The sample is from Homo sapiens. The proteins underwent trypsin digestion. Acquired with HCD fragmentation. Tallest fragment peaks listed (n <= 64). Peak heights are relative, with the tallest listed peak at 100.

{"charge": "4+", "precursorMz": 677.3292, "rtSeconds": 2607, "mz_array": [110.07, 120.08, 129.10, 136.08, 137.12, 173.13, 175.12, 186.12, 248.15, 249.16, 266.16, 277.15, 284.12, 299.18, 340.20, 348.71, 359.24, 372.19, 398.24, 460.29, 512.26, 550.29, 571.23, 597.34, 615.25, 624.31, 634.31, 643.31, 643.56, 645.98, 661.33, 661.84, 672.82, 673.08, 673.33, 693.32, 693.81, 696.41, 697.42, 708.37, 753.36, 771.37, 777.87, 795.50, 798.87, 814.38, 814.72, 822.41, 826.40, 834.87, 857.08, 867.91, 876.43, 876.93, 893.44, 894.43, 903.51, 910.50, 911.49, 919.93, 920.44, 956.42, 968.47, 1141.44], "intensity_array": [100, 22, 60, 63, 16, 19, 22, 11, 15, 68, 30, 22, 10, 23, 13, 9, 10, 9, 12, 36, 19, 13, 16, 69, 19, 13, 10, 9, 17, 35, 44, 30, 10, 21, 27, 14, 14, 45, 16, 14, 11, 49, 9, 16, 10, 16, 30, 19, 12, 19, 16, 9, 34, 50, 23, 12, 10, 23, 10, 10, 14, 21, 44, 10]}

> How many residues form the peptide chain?
Peptide length = 25 residues.

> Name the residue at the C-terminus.
R, arginine.

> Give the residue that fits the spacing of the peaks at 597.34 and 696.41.
The difference is 99.07, which corresponds to valine (V), residue mass 99.07.

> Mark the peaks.
- 175.12: y(1)+ +R
- 359.24: y(3)+ +AL
- 460.29: y(4)+ +T
- 597.34: y(5)+ +H
- 299.18: y(5)++
- 696.41: y(6)+ +V
- 348.71: y(6)++
- 795.50: y(7)+ +V
- 398.24: y(7)++
- 910.50: y(8)+ +D
- 661.33: y(12)++
- 798.87: y(14)++ +C[Carbamidomethyl]D
- 919.93: y(17)++ +GGK
- 968.47: y(18)++ +P
- 645.98: y(18)+++
- 814.38: y(23)+++
- 857.08: y(24)+++ +K
- 266.16: b(2)+ +HK
- 624.31: b(6)+
- 771.37: b(7)+ +F
- 693.32: b(13)++
- 834.87: b(16)++ +PAD
- 956.42: b(18)++ +QD
- 340.20: y(6)-NH3++
- 248.15: b(2)-H2O+
- 753.36: b(7)-H2O+
- 672.82: parent-H2O++++
- 673.08: parent-NH3++++
- 186.12: int KG
- 284.12: int DPA
- 615.25: int PGGKC[Carbamidomethyl]D
- 110.07: immonium H
- 120.08: immonium F
- 673.33: parent-NH3++++ M+1
- 693.81: b(13)++ M+1
- 814.72: y(23)+++ M+1

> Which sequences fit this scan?
HKGDVSFPGGKC[Carbamidomethyl]DPADQDVVHTALR (0.99)

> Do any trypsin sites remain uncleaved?
Cleavage was missed after K2 and K11, for a total of 2.

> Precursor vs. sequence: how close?
The calculated m/z is 677.3318, so the error is -3.8 ppm.

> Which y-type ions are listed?
y1, y3, y4, y5, y6, y7, y8, y12, y14, y17, y18, y23 and y24.

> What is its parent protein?
Mitochondrial coenzyme A diphosphatase NUDT8 (NUDT8, Q8WV74), residues 60 to 84.